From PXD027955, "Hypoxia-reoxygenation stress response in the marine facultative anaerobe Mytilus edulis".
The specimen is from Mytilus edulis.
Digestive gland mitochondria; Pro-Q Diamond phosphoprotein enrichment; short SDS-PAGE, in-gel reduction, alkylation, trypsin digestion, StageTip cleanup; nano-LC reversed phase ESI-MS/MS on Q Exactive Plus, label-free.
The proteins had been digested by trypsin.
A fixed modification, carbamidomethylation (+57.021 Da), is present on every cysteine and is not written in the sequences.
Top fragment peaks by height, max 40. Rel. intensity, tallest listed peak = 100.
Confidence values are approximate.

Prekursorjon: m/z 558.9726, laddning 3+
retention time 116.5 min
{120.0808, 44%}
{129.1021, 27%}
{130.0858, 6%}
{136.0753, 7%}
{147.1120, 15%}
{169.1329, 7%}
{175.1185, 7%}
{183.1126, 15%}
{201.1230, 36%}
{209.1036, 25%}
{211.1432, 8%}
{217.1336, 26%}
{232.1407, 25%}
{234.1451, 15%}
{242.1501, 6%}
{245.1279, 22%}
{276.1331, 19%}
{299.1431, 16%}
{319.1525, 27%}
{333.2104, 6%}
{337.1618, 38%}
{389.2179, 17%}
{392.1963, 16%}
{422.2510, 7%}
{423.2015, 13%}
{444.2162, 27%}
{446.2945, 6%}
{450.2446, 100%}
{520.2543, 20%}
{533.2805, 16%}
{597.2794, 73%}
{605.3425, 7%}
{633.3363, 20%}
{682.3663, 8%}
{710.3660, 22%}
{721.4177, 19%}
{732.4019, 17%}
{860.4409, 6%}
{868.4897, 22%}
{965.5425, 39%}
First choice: HAQLM[Oxidation]IPFFQLVSK
Posterior probability: 0.99
Modified residues: oxidation on M5 | Elemental formula: C79H123N19O19S | Calculated mass: 1673.8963 Da | Precursor error: -0.2 ppm | Backbone bonds with an ion: 11 of 13 | Residues whose order the peaks leave open: H1-A2, F9-Q10
Fragment assignments:
{120.0808, 44%} "Imm-F"
{129.1021, 27%} "y1-H2O"
{130.0858, 6%} "y1-NH3"
{136.0753, 7%} "?"
{147.1120, 15%} "y1"
{169.1329, 7%} "?"
{175.1185, 7%} "?"
{183.1126, 15%} "?"
{201.1230, 36%} "?"
{209.1036, 25%} "b2"
{211.1432, 8%} "int(IP)"
{217.1336, 26%} "int(PF-CO)"
{232.1407, 25%} "?"
{234.1451, 15%} "y2"
{242.1501, 6%} "int(QL)"
{245.1279, 22%} "int(PF)"
{276.1331, 19%} "int(FQ)"
{299.1431, 16%} "b5^2"
{319.1525, 27%} "b3-H2O"
{333.2104, 6%} "y3"
{337.1618, 38%} "b3"
{389.2179, 17%} "int(FQL)"
{392.1963, 16%} "int(PFF)"
{422.2510, 7%} "a4"
{423.2015, 13%} "int(FFQ)"
{444.2162, 27%} "?"
{446.2945, 6%} "y4"
{450.2446, 100%} "b4"
{520.2543, 20%} "int(PFFQ)"
{533.2805, 16%} "b5-CH4SO"
{597.2794, 73%} "b5"
{605.3425, 7%} "?"
{633.3363, 20%} "int(PFFQL)"
{682.3663, 8%} "a6"
{710.3660, 22%} "b6"
{721.4177, 19%} "y6"
{732.4019, 17%} "int(PFFQLV)"
{860.4409, 6%} "?"
{868.4897, 22%} "y7"
{965.5425, 39%} "y8"